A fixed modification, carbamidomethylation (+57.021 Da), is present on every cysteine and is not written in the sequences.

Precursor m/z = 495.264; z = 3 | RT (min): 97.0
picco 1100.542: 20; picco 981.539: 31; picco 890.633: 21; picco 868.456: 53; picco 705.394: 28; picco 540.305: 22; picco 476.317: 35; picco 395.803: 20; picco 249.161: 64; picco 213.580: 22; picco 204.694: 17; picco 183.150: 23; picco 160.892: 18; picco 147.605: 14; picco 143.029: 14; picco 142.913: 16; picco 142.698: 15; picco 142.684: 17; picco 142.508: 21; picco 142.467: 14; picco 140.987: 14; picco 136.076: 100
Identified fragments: 476.317 is y3 | 705.394 is y5 | 868.456 is y6 | 981.539 is y7 | 249.161 is a2 | 136.076 is imm(Y)
Sequence: YLEPLYNDYR[Label:13C(6)]K[Label:2H(4)] - 0.70

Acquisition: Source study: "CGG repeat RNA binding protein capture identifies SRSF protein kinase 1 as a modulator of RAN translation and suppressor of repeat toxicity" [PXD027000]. Species of origin: Homo sapiens. Recorded for this sample: strain: HEK293T; material: cells; extract: FLAG pull-down of PP7-tagged RNA. The peptides result from digestion with trypsin. These are HCD spectra acquired on Orbitrap Fusion.